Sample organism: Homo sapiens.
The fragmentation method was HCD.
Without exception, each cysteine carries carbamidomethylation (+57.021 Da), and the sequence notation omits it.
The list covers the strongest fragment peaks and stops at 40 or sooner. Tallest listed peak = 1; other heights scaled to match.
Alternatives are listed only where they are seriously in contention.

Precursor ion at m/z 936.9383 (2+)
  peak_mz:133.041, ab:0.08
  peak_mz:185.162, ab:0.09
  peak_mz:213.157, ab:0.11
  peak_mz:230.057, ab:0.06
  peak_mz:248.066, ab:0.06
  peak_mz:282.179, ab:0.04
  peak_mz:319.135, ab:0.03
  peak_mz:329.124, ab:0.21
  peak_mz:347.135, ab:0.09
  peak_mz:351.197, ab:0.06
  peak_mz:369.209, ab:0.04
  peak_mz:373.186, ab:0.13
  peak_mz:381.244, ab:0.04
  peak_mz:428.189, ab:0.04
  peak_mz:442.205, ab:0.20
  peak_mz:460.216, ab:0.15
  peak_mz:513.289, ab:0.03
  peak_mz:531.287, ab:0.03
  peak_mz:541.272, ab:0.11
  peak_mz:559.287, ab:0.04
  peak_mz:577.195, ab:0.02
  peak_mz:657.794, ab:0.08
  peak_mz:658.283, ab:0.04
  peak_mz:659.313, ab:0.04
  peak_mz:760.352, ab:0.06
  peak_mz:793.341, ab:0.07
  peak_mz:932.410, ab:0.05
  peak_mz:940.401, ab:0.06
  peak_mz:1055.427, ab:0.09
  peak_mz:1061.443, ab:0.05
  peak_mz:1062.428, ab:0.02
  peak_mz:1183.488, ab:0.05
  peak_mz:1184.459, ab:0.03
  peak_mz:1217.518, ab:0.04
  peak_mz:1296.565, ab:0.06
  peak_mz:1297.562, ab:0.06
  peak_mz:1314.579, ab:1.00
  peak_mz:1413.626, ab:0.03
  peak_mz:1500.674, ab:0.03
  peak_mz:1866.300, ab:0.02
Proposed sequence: LVCSVPGVEGDTHFDQL
Certainty: fairly confident
Other possibilities: none
Calculated mass: 1871.8724 Da
Bond coverage: 9 of 16
Residues whose order the peaks leave open: L1-V2, G7-V8, G10-D11, H13-L17
Matched peaks:
133.041 Imm-C(cam)
185.162 a2
213.157 b2
230.057 int. CS-H2O
248.066 int. CS
329.124 int. VCS-H2O
347.135 int. VCS
373.186 b3
442.205 b4-H2O
460.216 b4
531.287 a5
541.272 b5-H2O
559.287 b5
657.794 y12++
659.313 y5
760.352 y6
932.410 y8
1061.443 y9
1217.518 y11
1296.565 y12-H2O
1297.562 y12-NH3
1314.579 y12
1500.674 y14